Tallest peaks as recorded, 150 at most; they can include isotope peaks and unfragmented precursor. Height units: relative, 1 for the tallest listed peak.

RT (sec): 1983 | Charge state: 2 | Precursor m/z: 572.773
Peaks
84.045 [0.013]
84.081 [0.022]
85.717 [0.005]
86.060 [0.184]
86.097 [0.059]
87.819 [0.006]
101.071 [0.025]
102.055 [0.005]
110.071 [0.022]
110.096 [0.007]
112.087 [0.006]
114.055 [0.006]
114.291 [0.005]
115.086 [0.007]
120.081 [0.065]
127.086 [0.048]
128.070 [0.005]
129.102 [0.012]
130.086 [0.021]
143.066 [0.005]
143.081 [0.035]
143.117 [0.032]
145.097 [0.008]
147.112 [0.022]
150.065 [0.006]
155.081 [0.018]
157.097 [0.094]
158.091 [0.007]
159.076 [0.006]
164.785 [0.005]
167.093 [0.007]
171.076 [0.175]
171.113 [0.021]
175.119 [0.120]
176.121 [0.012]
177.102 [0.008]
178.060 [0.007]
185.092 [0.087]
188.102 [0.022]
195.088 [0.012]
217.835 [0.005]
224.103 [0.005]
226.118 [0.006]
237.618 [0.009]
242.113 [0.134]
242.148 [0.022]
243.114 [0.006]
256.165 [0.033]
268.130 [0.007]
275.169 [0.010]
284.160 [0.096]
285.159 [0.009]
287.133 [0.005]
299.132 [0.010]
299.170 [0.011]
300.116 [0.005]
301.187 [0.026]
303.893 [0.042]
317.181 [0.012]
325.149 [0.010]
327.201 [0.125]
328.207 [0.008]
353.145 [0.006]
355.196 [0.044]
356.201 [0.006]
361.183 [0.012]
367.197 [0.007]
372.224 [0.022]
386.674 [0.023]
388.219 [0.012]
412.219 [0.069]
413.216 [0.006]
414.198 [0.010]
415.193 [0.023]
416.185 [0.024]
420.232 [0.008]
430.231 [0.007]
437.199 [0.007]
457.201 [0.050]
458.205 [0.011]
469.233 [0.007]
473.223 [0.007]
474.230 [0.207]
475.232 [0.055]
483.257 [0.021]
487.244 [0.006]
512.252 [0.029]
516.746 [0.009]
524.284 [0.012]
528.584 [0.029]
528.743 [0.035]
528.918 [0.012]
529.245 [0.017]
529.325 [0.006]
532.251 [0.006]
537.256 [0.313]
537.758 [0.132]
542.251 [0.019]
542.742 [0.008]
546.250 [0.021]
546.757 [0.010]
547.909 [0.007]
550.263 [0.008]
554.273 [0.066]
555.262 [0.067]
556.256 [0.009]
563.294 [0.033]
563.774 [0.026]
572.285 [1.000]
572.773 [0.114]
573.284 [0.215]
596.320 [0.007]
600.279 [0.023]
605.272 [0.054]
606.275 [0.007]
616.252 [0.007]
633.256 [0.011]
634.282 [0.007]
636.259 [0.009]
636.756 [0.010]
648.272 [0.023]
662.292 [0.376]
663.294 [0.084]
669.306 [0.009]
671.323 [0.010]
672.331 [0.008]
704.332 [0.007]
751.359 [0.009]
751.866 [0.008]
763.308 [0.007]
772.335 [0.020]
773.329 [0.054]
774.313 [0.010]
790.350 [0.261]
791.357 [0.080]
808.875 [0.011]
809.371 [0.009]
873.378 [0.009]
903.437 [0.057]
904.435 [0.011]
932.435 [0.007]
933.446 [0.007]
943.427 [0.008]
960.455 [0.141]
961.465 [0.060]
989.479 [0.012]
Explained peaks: 175.12 [y(1) +R]; 361.18 [y(3) +GE]; 474.23 [y(4) +P(+15.99)]; 605.27 [y(5) +M]; 662.29 [y(6) +G]; 790.35 [y(7) +Q]; 903.44 [y(8) +L]; 960.46 [y(9) +G]; 185.09 [b(2) +SP]; 242.11 [b(3) +G]; 355.20 [b(4) +L]; 483.26 [b(5) +Q]; 671.32 [b(7) +GM]; 158.09 [y(1)-NH3]; 287.13 [y(2)-NH3]; 457.20 [y(4)-NH3]; 772.34 [y(7)-H2O]; 773.33 [y(7)-NH3]; 386.67 [y(7)-H2O²⁺]; 943.43 [y(9)-NH3]; 224.10 [b(3)-H2O]; 157.10 [a(2)]; 327.20 [a(4)]; 563.77 [prec-H2O²⁺]; 572.77 [prec²⁺]; 127.09 [int PG-CO]; 143.08 [int P(+15.99)G-CO]; 143.12 [int GL-CO]; 155.08 [int PG]; 171.08 [int P(+15.99)G]; 171.11 [int GL]; 242.15 [int LQ]; 299.17 [int GLQ]; 300.12 [int P(+15.99)GE]; 84.05 [imm(E-H2O)]; 86.10 [imm(L/I)]; 101.07 [imm(Q)]; 102.06 [imm(E)]; 112.09 [imm(R-NH3)]; 176.12 [y(1) M+1]; 243.11 [b(3) M+1]; 328.21 [a(4) M+1]; 356.20 [b(4) M+1]; 458.21 [y(4)-NH3 M+1]; 475.23 [y(4) M+1]; 606.28 [y(5) M+1]; 663.29 [y(6) M+1]; 672.33 [b(7) M+1]; 791.36 [y(7) M+1]; 904.44 [y(8) M+1]; 961.47 [y(9) M+1]
Best candidate: SPGLQGMP(+15.99)GER
Probability correct: 0.99
Modified residues: oxidation on P8
Theoretical neutral mass: 1143.5343 Da
Intensity explained: 47%
Backbone bonds with an ion: 8 of 10
Taxon: Mus musculus
Neutral mass: 1143.531 Da
Specificity: one end was not made by the enzyme
Order taken from the database: S1-P2, G9-E10

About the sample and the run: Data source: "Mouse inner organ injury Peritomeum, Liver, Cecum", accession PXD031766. Material from Mus musculus was analysed. Experimental condition: strain: C57BL/6J; genotype: wild type; material: peritoneum; site: distant wound; treatment: surface matrix labeling with NHS-biotin and distant injury; time: 24 hours post injury; extract: streptavidin pulldown of biotin-labeled matrix. Proteins were cut into peptides with trypsin. Fragment spectra were generated by HCD and measured on Q Exactive HF.